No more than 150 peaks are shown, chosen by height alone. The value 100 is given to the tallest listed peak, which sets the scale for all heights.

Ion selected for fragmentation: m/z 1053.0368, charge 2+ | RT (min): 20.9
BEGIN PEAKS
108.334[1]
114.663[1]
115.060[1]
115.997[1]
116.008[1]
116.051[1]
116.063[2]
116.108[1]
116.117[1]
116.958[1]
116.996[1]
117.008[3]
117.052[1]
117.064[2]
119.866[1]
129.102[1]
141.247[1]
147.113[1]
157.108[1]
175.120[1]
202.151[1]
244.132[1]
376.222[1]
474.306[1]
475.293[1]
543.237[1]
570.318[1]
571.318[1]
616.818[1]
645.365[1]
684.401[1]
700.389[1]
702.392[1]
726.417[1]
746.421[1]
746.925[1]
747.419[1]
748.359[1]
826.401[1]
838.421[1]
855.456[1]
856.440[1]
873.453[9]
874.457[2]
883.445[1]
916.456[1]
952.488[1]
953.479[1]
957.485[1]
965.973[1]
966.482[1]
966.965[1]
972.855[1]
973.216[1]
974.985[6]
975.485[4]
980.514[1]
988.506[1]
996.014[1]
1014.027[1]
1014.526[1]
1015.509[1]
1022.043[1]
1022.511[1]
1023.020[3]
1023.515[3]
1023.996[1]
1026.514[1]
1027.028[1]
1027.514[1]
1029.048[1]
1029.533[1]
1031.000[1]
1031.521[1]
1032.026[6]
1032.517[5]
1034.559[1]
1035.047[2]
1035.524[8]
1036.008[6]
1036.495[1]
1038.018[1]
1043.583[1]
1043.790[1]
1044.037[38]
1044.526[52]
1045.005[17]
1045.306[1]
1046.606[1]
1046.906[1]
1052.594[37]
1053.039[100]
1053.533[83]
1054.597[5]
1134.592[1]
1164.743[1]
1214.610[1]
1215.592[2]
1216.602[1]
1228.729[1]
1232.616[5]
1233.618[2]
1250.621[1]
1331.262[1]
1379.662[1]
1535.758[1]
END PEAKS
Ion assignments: 175.120 = y1, 474.306 = y4, 645.365 = y6, 702.392 = y7, 873.453 = y9, 1250.621 = y12, 1379.662 = y13, 1535.758 = y14, 974.985 = y17++, 570.318 = b4, 726.417 = b5, 855.456 = b6, 1232.616 = b9, 616.818 = b9++, 916.456 = b16++, 965.973 = b17++, 157.108 = y1-H2O, 838.421 = b6-NH3, 1214.610 = b9-H2O, 1215.592 = b9-NH3, 1044.037 = prec-H2O++, 1044.526 = prec-NH3++, 1053.039 = prec++, 571.318 = b4 13C, 874.457 = y9 13C, 966.482 = b17++ 13C, 975.485 = y17++ 13C, 1053.533 = prec++ 13C, 1216.602 = b9-NH3 13C, 1233.618 = b9 13C
Interpretation: RLWNREYVDGNGGNISVR, 90%
Elemental formula: C90H141N31O28
Precursor error: +1.3 ppm
Backbone bonds with an ion: 10 of 17
Order not shown by the fragments: L2-N4, Y7-D9, G10-N11, G13-N14, I15-S16

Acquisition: The sample is from Akkermansia muciniphila ATCC BAA-835. Experimental condition: strain: MucT (ATCC BAA-835); material: cells; medium: basal medium; treatment: vehicle control; time: 21 h. Peptides were produced with trypsin as the protease. Instrument = Orbitrap Exploris 480; fragmentation = HCD.